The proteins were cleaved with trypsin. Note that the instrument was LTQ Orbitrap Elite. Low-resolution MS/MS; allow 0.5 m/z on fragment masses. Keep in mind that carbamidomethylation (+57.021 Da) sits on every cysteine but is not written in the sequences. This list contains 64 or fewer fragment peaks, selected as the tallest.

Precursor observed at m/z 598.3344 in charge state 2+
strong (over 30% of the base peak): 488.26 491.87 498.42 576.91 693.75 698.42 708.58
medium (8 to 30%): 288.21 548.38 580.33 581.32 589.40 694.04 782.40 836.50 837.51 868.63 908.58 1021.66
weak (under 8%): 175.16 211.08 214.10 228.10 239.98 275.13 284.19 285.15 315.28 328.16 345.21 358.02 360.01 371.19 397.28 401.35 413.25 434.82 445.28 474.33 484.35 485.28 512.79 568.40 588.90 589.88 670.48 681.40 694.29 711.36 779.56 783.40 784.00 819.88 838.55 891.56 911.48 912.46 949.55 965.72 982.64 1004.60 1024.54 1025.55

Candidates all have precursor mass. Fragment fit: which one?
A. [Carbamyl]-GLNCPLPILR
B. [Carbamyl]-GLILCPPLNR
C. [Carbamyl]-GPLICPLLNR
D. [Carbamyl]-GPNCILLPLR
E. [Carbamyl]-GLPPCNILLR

Choose A, [Carbamyl]-GLNCPLPILR.

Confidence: very likely, 85%
Assigned peaks: 175.16 = y1, 288.21 = y2, 328.16 = b3, 401.35 = y3, 434.82 = y7++, 488.26 = b4, 491.87 = y8++, 498.42 = y4, 548.38 = y9++, 568.40 = b5-NH3, 589.40 = precursor-H2O++, 670.48 = a6, 681.40 = b6-NH3, 698.42 = b6, 708.58 = y6, 868.63 = y7, 891.56 = b8-NH3, 908.58 = b8, 1004.60 = b9-NH3, 1021.66 = b9